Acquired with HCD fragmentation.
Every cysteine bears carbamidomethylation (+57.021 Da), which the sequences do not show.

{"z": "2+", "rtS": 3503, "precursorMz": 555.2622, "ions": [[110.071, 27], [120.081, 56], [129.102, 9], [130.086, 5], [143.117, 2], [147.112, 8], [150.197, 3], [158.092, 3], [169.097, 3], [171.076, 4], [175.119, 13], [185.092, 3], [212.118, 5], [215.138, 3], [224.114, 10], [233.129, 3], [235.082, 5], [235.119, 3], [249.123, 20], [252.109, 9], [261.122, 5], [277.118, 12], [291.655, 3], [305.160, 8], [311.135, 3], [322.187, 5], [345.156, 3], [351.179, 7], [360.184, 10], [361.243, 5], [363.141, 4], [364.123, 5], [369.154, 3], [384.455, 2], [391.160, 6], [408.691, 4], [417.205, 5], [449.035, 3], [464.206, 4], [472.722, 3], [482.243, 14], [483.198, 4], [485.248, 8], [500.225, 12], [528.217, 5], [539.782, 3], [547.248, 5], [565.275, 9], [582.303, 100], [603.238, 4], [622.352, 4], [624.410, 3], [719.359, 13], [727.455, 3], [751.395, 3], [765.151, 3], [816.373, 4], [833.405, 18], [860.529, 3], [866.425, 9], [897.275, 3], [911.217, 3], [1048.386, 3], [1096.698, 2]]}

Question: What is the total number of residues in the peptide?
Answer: 8 amino acid residues.

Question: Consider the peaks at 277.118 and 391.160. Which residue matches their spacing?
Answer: The gap equals 114.042 and corresponds to asparagine (N), which has a residue mass of 114.043.

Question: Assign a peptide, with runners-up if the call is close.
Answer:
1. FENHPYFR - confident

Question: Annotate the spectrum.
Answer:
- 175.119: y1
- 322.187: y2
- 485.248: y3
- 582.303: y4
- 291.655: y4²⁺
- 719.359: y5
- 360.184: y5²⁺
- 833.405: y6
- 417.205: y6²⁺
- 277.118: b2
- 391.160: b3
- 528.217: b4
- 158.092: y1-NH3
- 305.160: y2-NH3
- 565.275: y4-NH3
- 816.373: y6-NH3
- 408.691: y6-NH3²⁺
- 472.722: y7-H2O²⁺
- 249.123: a2
- 500.225: a4
- 224.114: int. NH-CO
- 233.129: int. PY-CO
- 235.119: int. HP
- 252.109: int. NH
- 261.122: int. PY
- 110.071: Imm-H
- 120.081: Imm-F

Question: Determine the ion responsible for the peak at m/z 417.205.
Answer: The ion y6²⁺ accounts for m/z 417.205: the last 6 residues (NHPYFR), charge 2+.